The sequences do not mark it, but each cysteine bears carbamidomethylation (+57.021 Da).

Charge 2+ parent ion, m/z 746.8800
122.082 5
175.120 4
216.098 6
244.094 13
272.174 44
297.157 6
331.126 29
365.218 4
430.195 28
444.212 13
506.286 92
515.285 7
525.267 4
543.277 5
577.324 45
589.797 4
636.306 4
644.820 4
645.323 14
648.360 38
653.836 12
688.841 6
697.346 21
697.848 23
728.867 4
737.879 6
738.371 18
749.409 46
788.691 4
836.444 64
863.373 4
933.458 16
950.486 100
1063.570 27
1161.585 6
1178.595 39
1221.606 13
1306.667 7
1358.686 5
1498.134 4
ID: VSQDLNSTAAPHPR 0.99
Modified residues: none; Theoretical neutral mass: 1491.7430 Da; Bonds covered: 12 of 13; From protein: Snurportin-1 (SNUPN, O95149); Stretches of unproven order: P11-H12
What each peak is:
| m/z | ion |
|---|---|
| 175.120 | y1 |
| 216.098 | internal SQ |
| 244.094 | internal QD |
| 272.174 | y2 |
| 297.157 | b3-18 |
| 331.126 | internal SQD |
| 430.195 | b4 |
| 444.212 | internal SQDL |
| 506.286 | y4 |
| 515.285 | a5 |
| 525.267 | b5-18 |
| 543.277 | b5 |
| 577.324 | y5 |
| 589.797 | y11^2 |
| 644.820 | y12-18^2 |
| 645.323 | y12-17^2 |
| 648.360 | y6 |
| 653.836 | y12^2 |
| 688.841 | y13-17^2 |
| 697.346 | y13^2 |
| 697.848 | y13^2+i |
| 737.879 | prec-18^2 |
| 738.371 | prec-17^2 |
| 749.409 | y7 |
| 836.444 | y8 |
| 933.458 | y9-17 |
| 950.486 | y9 |
| 1063.570 | y10 |
| 1178.595 | y11 |
| 1221.606 | b12 |
| 1306.667 | y12 |

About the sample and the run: The origin of the sample is Homo sapiens. Fragmented by HCD.